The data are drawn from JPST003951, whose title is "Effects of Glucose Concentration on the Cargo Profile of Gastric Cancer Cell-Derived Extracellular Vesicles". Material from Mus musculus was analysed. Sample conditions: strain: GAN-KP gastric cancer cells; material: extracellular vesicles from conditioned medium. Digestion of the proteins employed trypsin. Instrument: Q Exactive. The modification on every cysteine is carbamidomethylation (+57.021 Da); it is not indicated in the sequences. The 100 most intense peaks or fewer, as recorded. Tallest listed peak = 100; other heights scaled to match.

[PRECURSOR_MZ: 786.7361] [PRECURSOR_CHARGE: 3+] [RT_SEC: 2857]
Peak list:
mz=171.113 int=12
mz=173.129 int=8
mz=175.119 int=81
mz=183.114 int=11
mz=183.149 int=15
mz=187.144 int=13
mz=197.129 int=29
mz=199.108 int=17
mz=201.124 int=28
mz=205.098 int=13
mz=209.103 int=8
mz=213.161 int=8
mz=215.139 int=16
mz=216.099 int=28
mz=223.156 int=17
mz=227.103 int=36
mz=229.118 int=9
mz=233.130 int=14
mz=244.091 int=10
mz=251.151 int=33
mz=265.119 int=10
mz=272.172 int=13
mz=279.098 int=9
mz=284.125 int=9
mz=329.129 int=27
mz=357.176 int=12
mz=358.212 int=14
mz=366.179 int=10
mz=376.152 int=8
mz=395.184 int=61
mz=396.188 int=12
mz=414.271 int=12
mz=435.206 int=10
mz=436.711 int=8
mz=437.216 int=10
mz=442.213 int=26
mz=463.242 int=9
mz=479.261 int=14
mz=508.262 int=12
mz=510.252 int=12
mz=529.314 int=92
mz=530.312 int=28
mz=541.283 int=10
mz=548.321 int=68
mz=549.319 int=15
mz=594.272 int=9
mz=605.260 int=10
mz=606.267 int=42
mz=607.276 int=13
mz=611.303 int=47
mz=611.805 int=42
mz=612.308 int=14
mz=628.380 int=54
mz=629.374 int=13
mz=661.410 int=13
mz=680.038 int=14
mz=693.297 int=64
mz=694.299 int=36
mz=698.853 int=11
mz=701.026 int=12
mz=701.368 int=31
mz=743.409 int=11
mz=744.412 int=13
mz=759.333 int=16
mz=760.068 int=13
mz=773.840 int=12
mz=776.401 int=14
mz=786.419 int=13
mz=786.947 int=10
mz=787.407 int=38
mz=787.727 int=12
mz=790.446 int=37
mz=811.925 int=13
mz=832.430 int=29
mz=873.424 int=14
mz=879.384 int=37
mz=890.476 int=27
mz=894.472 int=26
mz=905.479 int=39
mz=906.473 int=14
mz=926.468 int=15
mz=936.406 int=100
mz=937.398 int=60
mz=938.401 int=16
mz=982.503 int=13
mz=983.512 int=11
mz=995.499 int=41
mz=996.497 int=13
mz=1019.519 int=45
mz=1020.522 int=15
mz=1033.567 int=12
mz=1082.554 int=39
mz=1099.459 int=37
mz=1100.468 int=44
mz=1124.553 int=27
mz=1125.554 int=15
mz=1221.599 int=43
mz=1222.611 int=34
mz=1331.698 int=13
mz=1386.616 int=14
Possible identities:
* WAHLDIAGVM(ox)TNKDEIPYLR [0.99]
Mods: oxidation on M10
Formula: C106H164N28O31S
Calculated monoisotopic mass: 2357.1838 Da
Precursor mass error: +1.1 ppm
Intensity explained: 18%
Cleavages seen: 10 of 19
From protein: Cytosol aminopeptidase (Lap3, Q9CPY7)
Taxon: Mus musculus
Observed mass: 2357.186 Da
Stretches of unproven order: W1-H3, D5-I6, G8-N12, P17-L19
Explained peaks:
y1+: 175.119
y4+: 548.321
b3+: 395.184
y7+: 905.479
y6+: 790.446
y4-H2O+: 530.312
y13++: 776.401
y14++: 811.925
y17++: 982.503
y5+: 661.410
y11-CH4SO+: 1331.698
y8+: 1033.567
b4+: 508.262
b3+ isotope: 396.188